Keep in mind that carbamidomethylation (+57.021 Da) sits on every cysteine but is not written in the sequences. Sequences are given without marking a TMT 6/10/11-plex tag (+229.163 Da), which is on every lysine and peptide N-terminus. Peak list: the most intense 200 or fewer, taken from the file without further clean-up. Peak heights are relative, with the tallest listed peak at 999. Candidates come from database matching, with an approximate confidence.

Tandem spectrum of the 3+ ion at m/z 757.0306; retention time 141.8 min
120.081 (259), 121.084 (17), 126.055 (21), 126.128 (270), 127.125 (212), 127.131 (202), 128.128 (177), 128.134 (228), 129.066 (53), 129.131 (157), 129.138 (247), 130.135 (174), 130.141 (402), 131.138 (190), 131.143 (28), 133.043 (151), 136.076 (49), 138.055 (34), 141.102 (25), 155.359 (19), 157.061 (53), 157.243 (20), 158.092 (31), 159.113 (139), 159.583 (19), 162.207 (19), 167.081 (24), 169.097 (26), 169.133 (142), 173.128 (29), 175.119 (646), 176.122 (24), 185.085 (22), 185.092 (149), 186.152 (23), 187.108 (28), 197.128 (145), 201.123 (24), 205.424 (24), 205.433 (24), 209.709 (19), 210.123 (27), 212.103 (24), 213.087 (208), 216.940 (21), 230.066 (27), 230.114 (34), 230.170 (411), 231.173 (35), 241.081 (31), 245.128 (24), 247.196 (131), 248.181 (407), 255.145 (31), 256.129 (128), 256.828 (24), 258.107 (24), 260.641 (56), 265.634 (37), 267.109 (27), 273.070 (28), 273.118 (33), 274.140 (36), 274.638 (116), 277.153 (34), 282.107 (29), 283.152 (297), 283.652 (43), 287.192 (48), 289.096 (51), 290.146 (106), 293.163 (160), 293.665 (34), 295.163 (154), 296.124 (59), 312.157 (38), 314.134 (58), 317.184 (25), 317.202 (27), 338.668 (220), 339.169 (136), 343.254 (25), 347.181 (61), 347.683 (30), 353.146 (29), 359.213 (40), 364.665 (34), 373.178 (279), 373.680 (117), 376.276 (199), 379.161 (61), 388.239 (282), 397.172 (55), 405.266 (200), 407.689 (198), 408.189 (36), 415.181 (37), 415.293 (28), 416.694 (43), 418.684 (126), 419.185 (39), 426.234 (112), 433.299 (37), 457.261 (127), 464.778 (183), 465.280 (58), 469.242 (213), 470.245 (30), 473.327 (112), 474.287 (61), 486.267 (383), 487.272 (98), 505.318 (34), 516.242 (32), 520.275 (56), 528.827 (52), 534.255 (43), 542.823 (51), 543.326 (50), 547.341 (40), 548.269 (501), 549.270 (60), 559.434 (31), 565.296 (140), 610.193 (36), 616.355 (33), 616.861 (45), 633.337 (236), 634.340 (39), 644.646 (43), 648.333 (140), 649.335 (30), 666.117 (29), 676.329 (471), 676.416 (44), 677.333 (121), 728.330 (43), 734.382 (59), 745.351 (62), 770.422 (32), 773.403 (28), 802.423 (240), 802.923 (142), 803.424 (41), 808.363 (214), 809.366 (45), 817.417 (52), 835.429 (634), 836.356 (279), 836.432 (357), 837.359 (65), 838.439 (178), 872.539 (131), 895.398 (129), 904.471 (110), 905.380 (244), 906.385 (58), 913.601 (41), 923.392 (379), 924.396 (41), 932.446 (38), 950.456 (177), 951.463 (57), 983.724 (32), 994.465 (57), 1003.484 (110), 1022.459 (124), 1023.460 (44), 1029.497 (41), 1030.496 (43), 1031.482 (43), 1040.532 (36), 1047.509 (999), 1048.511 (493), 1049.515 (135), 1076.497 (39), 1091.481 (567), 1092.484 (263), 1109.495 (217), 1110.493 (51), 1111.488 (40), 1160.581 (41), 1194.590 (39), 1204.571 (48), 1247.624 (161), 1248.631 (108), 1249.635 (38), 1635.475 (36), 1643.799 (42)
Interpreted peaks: 120.081 immonium F; 121.084 immonium F iso1; 126.128 reporter; 127.125 reporter; 127.131 reporter; 128.128 reporter; 128.134 reporter; 129.131 reporter; 129.138 reporter; 130.135 reporter; 130.141 reporter; 131.138 reporter; 131.143 reporter; 133.043 immonium C(cam); 158.092 y1-NH3; 159.113 int. SV-CO; 169.097 int. SV-H2O; 169.133 int. PV-CO; 173.128 int. SL-CO; 175.119 y1; 176.122 y1 iso1; 185.092 int. PD-CO; 187.108 int. SV; 197.128 int. PV; 201.123 int. SL; 213.087 int. PD; 230.170 cleaved tag; 231.173 cleaved tag iso1; 245.128 int. FP; 256.129 int. SVS-H2O; 273.118 y2-NH3; 274.140 int. SVS; 287.192 b1; 289.096 int. CQ; 290.146 y2; 296.124 int. PDT-H2O; 312.157 int. PVD; 314.134 int. PDT; 388.239 b2; 415.181 int. PDTT; 469.242 y4-NH3; 470.245 y4-NH3 iso1; 486.267 y4; 487.272 y4 iso1; 520.275 a3; 548.269 b3; 549.270 b3 iso1; 633.337 y5; 634.340 y5 iso1; 648.333 a4; 649.335 a4 iso1; 676.329 b4; 677.333 b4 iso1; 734.382 y6; 808.363 a5; 809.366 a5 iso1; 817.417 y7-H2O; 835.429 y7; 836.356 b5; 836.432 y7 iso1; 837.359 b5 iso1; 895.398 a6; 905.380 b6-H2O; 906.385 b6-H2O iso1; 923.392 b6; 924.396 b6 iso1; 932.446 y8-H2O; 950.456 y8; 951.463 y8 iso1; 994.465 a7; 1022.459 b7; 1023.460 b7 iso1; 1029.497 y9-H2O; 1030.496 y9-H2O iso1; 1047.509 y9; 1048.511 y9 iso1; 1049.515 y9 iso2; 1091.481 b8-H2O; 1092.484 b8-H2O iso1; 1109.495 b8; 1110.493 b8 iso1; 1111.488 b8 iso2; 1204.571 b9-H2O; 1247.624 y11; 1248.631 y11 iso1; 1249.635 y11 iso2
Top hit: GTCQCSVSLPDTTFPVDR
Conf.: 99%
PTMs: only the fixed ones | Formula: C92[13C]4H154N25[15N]O33S2 | Precursor mass error: -0.8 ppm | Intensity explained: 67% | Organism: Homo sapiens | Measured neutral mass: 2268.070 Da | Order taken from the database: P15-V16

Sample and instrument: The sample was taken from Homo sapiens. Conditions of this sample: material: lung tissue; clinical group: never-smoker lung adenocarcinoma without EGFR or ALK alteration; extract: tryptic peptides, high-pH reversed-phase fraction, global proteome; fraction: 5. Protein cleavage by trypsin. Spectra from Q Exactive, fragmentation method HCD.